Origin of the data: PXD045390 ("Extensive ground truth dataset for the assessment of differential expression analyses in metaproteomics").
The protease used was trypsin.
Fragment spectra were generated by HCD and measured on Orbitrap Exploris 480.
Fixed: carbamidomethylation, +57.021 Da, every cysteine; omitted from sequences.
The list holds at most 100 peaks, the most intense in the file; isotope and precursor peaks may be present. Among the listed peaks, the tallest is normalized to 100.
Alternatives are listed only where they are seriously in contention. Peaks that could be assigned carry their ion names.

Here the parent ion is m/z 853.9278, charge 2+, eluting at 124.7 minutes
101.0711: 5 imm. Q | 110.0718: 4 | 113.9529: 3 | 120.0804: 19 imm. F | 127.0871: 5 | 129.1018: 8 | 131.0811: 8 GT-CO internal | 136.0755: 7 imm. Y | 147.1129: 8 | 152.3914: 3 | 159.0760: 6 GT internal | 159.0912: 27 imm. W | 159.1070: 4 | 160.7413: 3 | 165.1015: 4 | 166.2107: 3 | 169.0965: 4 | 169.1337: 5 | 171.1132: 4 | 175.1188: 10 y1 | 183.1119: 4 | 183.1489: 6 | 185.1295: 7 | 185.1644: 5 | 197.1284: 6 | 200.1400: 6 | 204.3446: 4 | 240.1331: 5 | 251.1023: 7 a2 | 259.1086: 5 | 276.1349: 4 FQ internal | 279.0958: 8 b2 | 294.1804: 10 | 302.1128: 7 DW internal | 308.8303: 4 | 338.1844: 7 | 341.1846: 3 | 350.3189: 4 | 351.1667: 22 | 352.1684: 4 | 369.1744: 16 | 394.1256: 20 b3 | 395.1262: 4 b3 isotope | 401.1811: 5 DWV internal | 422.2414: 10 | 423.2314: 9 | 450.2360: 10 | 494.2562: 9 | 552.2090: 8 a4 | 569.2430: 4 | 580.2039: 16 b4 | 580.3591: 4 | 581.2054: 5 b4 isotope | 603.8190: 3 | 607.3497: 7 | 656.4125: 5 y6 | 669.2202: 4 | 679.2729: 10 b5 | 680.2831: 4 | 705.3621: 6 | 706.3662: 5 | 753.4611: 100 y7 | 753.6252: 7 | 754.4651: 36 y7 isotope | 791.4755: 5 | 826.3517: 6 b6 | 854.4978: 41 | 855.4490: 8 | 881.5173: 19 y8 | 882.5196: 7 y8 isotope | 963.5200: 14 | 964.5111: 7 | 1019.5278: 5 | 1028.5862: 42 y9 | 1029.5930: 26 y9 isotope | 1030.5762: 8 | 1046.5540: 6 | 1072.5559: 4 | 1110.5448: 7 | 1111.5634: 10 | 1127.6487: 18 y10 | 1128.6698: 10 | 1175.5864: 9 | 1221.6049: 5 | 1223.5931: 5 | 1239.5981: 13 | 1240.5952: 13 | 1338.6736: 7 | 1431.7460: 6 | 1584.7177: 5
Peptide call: DYDWVFQPPGTLLR
Conf.: confident
Formula: C81H115N19O22
Cleavages seen: 8 of 13
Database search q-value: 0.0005
Observed mass: 1705.841 Da